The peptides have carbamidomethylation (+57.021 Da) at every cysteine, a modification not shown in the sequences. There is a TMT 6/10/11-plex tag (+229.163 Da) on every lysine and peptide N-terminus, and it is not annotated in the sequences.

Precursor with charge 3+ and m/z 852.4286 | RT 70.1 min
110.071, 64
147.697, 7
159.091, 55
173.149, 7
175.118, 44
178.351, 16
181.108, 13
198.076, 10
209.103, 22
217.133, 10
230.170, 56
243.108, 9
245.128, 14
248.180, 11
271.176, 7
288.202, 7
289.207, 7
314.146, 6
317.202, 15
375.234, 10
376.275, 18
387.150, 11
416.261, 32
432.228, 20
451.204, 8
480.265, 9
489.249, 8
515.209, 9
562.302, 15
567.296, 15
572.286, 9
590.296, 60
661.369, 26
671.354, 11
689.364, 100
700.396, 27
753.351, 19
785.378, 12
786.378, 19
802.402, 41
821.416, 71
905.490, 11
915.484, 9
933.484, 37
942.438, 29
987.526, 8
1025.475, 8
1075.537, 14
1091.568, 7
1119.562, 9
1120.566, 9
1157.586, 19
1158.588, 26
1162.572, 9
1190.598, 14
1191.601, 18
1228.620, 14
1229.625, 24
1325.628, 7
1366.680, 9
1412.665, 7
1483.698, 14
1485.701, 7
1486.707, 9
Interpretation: SDGTVPFWAHAGNAIPSSDQIR, probability 0.99
Modifications: only the fixed ones
Theoretical neutral mass: 2554.2767 Da
Mass error: -5.0 ppm
Explained intensity: 69%
Backbone bonds with an ion: 16 of 21
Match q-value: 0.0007
Source protein: Protein ERGIC-53 (LMAN1, P49257)
Taxon: Homo sapiens
Residues whose order the peaks leave open: P6-F7, G12-N13, P16-D19
Annotated peaks:
Imm-H: 110.07
Imm-W: 159.09
y1: 175.12
internal AH-CO: 181.11
internal AH: 209.10
internal PF-CO: 217.13
cleaved tag: 230.17
internal AGN: 243.11
internal PF: 245.13
y2-NH3: 271.18
y2: 288.20
a1: 289.21
internal AGNA: 314.15
b1: 317.20
internal PSSD: 387.15
y3: 416.26
b2: 432.23
b3: 489.25
internal PSSDQ: 515.21
a4: 562.30
b4-H2O: 572.29
b4: 590.30
a5: 661.37
b5-H2O: 671.35
b5: 689.36
b13^2: 785.38
y7: 802.40
a7: 905.49
y8: 915.48
b7: 933.48
a8: 1091.57
b8: 1119.56
b8 M+1: 1120.57
y11: 1157.59
y11 M+1: 1158.59
b9: 1190.60
b9 M+1: 1191.60
y12: 1228.62

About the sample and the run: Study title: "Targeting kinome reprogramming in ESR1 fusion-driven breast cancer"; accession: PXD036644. The study covers Homo sapiens and Mus musculus. Experimental condition: material: patient-derived xenograft tumor; clinical group: ER-positive breast cancer; fraction: 04. Protease: trypsin. Acquisition: HCD on LTQ Orbitrap.